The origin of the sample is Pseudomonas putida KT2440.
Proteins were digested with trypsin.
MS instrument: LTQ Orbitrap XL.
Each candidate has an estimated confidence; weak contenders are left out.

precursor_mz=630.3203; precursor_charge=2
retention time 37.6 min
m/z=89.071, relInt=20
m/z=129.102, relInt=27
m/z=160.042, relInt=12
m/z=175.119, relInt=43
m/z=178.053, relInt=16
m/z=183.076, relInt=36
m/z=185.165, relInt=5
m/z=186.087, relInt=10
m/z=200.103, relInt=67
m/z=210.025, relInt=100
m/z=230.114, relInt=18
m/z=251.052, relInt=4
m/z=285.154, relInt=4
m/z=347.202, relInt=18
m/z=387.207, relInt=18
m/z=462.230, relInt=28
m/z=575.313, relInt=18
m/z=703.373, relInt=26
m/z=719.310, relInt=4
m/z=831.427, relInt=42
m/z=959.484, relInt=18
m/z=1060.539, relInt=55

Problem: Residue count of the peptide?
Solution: A total of 11 residues.

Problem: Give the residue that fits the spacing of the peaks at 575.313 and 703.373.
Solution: The two peaks differ by 128.060; this matches glutamine (Q), residue mass 128.059.

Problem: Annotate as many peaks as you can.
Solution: y_1 (175.12), y_3 (347.20), y_4 (462.23), y_5 (575.31), y_6 (703.37), y_7 (831.43), y_8 (959.48), y_9 (1060.54), b_2 (200.10), b_2-NH3 (183.08), internal QT (230.11)

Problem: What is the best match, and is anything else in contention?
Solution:
  AQTQQQLDATR 99%

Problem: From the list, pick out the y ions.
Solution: y1, y3, y4, y5, y6, y7, y8 and y9.